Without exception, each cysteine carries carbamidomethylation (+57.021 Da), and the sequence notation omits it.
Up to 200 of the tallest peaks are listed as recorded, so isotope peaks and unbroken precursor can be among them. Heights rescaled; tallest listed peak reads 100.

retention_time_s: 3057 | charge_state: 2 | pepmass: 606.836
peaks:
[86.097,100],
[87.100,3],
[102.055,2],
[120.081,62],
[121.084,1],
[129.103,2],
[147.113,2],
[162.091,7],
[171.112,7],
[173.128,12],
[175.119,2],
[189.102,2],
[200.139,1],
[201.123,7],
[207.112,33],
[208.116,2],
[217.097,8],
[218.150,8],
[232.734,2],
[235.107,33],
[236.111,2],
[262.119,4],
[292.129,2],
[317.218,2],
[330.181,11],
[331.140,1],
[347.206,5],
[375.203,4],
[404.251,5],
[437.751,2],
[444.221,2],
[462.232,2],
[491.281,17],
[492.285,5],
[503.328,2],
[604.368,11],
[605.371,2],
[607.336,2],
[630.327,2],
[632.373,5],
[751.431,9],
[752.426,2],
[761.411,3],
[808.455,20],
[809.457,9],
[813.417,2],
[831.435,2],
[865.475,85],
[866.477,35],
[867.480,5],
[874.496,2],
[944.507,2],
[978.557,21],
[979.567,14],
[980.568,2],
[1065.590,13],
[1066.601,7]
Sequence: FSIGGFISSVAK - near certain, 99%
Modifications: none
Calculated mass: 1211.6550 Da
Intensity explained: 90%
Bond coverage: 11 of 11
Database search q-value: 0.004
Neutral mass: 1211.657 Da
Peptide ends: one end was not made by the enzyme
Annotated peaks: 86.097: imm(L/I), 87.100: imm(L/I) M+1, 120.081: imm(F), 121.084: imm(F) M+1, 129.103: y1-18, 147.113: y1, 171.112: internal IG, 200.139: y2-18, 201.123: y2-17, 207.112: a2, 208.116: a2 M+1, 217.097: b2-18, 218.150: y2, 235.107: b2, 236.111: b2 M+1, 262.119: internal GGF, 317.218: y3, 330.181: b3-18, 375.203: internal IGGF, 404.251: y4, 444.221: b5-18, 462.232: b5, 491.281: y5, 492.285: y5 M+1, 604.368: y6, 605.371: y6 M+1, 751.431: y7, 808.455: y8, 809.457: y8 M+1, 865.475: y9, 866.477: y9 M+1, 867.480: y9 M+2, 978.557: y10, 979.567: y10 M+1, 980.568: y10 M+2, 1065.590: y11, 1066.601: y11 M+1

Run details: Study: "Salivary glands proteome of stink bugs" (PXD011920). Comparative proteomics of salivary glands from two phytophagous stink bugs, the invasive brown marmorated stink bug and the native southern green stink bug, to characterise salivary proteins potentially involved in plant-insect interactions. Salivary glands were dissected from mature females of each species and analysed by LC-MS/MS. Sample conditions: material: salivary glands (mature females); extract: soluble protein, trypsin digest. Proteins were cut into peptides with trypsin. Instrument: Q Exactive Plus.